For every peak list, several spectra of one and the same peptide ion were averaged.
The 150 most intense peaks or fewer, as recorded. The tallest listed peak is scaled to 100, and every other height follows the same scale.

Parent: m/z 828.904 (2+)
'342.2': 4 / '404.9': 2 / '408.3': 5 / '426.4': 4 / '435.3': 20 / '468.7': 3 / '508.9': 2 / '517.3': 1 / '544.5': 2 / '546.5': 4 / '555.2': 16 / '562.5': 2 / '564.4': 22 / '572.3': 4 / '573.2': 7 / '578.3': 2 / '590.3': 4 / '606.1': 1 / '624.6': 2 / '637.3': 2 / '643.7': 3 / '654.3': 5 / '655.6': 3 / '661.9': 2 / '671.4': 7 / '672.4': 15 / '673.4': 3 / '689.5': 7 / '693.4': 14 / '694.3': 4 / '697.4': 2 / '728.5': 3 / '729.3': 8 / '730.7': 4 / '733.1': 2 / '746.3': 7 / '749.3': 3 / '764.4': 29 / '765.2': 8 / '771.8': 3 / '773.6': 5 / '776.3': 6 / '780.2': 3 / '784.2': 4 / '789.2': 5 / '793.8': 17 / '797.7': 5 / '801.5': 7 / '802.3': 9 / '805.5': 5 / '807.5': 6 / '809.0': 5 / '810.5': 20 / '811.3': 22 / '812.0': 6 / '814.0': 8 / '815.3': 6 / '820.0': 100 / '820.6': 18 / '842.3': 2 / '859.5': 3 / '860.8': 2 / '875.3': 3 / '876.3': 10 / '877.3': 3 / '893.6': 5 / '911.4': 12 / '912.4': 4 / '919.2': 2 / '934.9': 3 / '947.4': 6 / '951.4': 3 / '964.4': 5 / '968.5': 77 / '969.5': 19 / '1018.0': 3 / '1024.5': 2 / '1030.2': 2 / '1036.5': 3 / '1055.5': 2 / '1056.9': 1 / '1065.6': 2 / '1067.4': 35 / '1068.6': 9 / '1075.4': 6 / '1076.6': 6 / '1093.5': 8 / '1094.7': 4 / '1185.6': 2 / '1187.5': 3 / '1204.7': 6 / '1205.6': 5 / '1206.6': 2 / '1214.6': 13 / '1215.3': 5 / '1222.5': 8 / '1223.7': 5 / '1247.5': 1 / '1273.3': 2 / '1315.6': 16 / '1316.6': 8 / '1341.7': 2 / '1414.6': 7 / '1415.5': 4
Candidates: {"QNVTFVGFAEEPYR": "99%"}
Theoretical neutral mass: 1655.7944 Da
Cleavages seen: 10 of 13
Organism: Schizosaccharomyces pombe
Order not shown by the fragments: Q1-N2, P12-R14
Assigned peaks:
342.2	b3
435.3	y3
564.4	y4
572.3	b5-H2O
573.2	b5-NH3
590.3	b5
671.4	b6-H2O
672.4	b6-NH3
673.4	b6-NH3 iso1
689.5	b6
693.4	y5
694.3	y5 iso1
728.5	b7-H2O
729.3	b7-NH3
764.4	y6
820.0	prec-H2O^2
876.3	b8-NH3
877.3	b8-NH3 iso1
911.4	y7
912.4	y7 iso1
947.4	b9-NH3
951.4	y8-NH3
964.4	b9
968.5	y8
969.5	y8 iso1
1067.4	y9
1068.6	y9 iso1
1076.6	b10-NH3
1093.5	b10
1094.7	b10 iso1
1204.7	b11-H2O
1214.6	y10
1222.5	b11
1223.7	b11 iso1
1315.6	y11
1316.6	y11 iso1
1414.6	y12
1415.5	y12 iso1

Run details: Sample source (organism): Schizosaccharomyces pombe. How were the ions fragmented? By CID. Fragments were measured at unit resolution, so match them within 0.5 m/z.